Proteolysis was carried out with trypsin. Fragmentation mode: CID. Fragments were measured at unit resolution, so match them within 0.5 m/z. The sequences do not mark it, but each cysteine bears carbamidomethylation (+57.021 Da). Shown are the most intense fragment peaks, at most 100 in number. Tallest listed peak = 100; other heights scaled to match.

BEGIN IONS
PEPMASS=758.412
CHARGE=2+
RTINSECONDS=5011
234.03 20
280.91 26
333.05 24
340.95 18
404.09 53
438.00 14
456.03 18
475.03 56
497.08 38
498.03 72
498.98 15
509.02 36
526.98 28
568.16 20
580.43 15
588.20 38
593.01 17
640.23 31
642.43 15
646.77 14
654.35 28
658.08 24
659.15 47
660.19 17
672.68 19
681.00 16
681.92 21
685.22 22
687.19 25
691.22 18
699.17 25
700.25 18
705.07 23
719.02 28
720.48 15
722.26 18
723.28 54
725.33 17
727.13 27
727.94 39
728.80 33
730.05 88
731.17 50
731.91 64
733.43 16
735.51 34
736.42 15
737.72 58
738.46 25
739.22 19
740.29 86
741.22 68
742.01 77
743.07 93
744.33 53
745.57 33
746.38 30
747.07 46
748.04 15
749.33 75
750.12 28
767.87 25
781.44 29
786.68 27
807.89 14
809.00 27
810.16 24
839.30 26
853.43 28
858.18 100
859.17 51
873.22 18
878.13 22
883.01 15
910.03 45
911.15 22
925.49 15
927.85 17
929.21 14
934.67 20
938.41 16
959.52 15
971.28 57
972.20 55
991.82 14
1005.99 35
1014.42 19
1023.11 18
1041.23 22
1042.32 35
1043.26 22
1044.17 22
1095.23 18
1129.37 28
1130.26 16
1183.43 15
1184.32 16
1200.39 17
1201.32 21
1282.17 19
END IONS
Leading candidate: EWASALQAAIAAVSK [0.99]
Modified residues: none; Calculated monoisotopic mass: 1514.8093 Da; Matched intensity: 30%; Bond coverage: 12 of 14; Stretches of unproven order: E1-W2, S14-K15
Annotated peaks: 858.18 [y9]; 730.05 [y8]; 749.33 [parent-H2O^2+]; 971.28 [y10]; 475.03 [y5]; 404.09 [y4]; 859.17 [y9 iso1]; 731.17 [y8 iso1]; 659.15 [y7]; 588.20 [y6]; 1042.32 [y11]; 1129.37 [y12]; 526.98 [b5-H2O]; 333.05 [y3]; 658.08 [b6]; 1041.23 [b10]; 1043.26 [y11 iso1]; 234.03 [y2]; 1095.23 [b11-NH3]; 456.03 [b4-H2O]; 660.19 [y7 iso1]; 1200.39 [y13]; 1130.26 [y12 iso1]; 1183.43 [b12]